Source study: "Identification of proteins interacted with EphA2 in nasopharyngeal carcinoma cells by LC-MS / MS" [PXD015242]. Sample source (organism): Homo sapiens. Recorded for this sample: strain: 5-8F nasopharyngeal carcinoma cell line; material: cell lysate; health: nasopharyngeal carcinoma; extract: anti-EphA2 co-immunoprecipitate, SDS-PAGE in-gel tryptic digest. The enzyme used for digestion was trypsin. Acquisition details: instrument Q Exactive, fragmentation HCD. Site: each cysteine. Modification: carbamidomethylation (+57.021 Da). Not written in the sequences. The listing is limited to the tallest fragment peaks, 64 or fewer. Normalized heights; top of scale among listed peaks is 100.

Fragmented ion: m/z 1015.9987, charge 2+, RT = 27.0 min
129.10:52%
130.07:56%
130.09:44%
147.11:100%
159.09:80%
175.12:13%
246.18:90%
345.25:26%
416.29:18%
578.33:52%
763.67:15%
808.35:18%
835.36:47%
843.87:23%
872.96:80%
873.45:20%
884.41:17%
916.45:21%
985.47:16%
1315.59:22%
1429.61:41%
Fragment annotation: [(147.11, "y1 +K"), (246.18, "y2 +V"), (345.25, "y3 +V"), (416.29, "y4 +A"), (872.96, "y15(2+)"), (884.41, "b9"), (985.47, "b10 +T"), (1315.59, "b13 +NSE"), (1429.61, "b14 +N"), (808.35, "b15(2+) +W"), (843.87, "b16(2+) +A"), (129.10, "y1-H2O"), (130.09, "y1-NH3"), (835.36, "b16-NH3(2+)"), (159.09, "W immonium")]
Assignment: GGGDIRDVNTNSENWAVVK (99%)
Modified residues: none
Calculated monoisotopic mass: 2029.9817 Da
Error: +0.5 ppm
Share of listed intensity explained: 79%
Cleavages seen: 9 of 18
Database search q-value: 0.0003
Protein's organism: Homo sapiens
Observed mass: 2029.983 Da